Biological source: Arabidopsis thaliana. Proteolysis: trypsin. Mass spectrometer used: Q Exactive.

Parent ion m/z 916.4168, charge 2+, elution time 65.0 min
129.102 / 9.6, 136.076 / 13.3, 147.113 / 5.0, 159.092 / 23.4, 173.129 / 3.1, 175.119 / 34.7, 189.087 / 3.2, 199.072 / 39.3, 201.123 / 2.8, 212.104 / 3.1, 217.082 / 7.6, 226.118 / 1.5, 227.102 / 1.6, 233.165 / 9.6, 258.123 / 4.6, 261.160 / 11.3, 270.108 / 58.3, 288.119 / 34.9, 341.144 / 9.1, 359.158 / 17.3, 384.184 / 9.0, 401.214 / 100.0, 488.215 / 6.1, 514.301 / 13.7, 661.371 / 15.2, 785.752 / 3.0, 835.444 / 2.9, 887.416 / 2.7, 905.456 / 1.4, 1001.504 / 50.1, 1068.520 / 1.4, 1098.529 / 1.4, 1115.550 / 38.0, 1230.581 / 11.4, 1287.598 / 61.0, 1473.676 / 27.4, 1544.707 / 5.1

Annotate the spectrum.
159.092 imm. W; 175.119 y1; 189.087 a2; 199.072 b2-H2O; 212.104 internal NP; 217.082 b2; 227.102 internal PE; 233.165 internal FI-CO; 258.123 internal AW; 261.160 internal FI; 270.108 b3-H2O; 288.119 b3; 341.144 b4-H2O; 359.158 b4; 384.184 y3-NH3; 401.214 y3; 488.215 internal PNEF; 514.301 y4; 661.371 y5; 1001.504 y8; 1098.529 y9-NH3; 1115.550 y9; 1230.581 y10; 1287.598 y11; 1473.676 y12; 1544.707 y13

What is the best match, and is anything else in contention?
DTAAWGDNPNEFIPER
Probability correct: 99%

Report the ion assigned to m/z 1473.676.
m/z 1473.676, ion y12, the last 12 residues (WGDNPNEFIPER), charge 1+.

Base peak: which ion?
m/z 401.214, ion y3, the last 3 residues (PER), charge 1+.